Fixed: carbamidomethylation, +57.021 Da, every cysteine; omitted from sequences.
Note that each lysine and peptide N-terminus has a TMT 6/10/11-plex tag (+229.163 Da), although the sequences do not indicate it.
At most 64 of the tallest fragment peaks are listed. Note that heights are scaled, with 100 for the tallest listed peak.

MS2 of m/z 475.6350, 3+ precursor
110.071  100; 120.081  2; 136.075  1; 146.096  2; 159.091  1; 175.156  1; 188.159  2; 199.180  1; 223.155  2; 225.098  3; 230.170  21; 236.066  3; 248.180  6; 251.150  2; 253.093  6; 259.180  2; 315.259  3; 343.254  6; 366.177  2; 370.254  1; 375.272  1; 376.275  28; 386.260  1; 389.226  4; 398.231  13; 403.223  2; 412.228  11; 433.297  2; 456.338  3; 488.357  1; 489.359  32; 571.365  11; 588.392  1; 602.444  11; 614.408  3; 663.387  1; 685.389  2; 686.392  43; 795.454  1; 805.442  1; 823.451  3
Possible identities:
- LLDDHLIK (confidence 99%)
PTMs: only the fixed ones; Calculated mass: 1423.8804 Da; Protein match: Tyrosine 3-monooxygenase/tryptophan 5-monooxygenase activation protein, theta polypeptide b (YWHAQ, I3J728); Protein positions: 100-107; Measured neutral mass: 1423.883 Da
Annotation: 110.071 = immonium H, 223.155 = internal-HL-CO, 225.098 = internal-DH-CO, 230.170 = cleaved tag, 251.150 = internal-HL, 253.093 = internal-DH, 315.259 = a1, 343.254 = b1, 366.177 = internal-DHL, 370.254 = y4 2+, 376.275 = y1, 403.223 = b5-H2O 2+, 412.228 = b5 2+, 456.338 = b2, 489.359 = y2, 571.365 = b3, 602.444 = y3, 686.392 = b4, 795.454 = a5, 805.442 = b5-H2O, 823.451 = b5

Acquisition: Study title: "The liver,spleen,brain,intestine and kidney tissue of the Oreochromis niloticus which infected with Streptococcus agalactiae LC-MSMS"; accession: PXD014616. The sample analysed here came from Oreochromis niloticus niloticus. Nile tilapia were infected with a virulent Streptococcus agalactiae strain (HN016) or its attenuated passage-derived strain (YM001), alongside uninfected controls, to study how the pathogen causes acute meningitis. Host tissues were analysed by TMT-labelled quantitative proteomics with high-pH peptide fractionation. Sample conditions: fraction: 10. Cleavage enzyme: trypsin. Spectra from Q Exactive, fragmentation method HCD.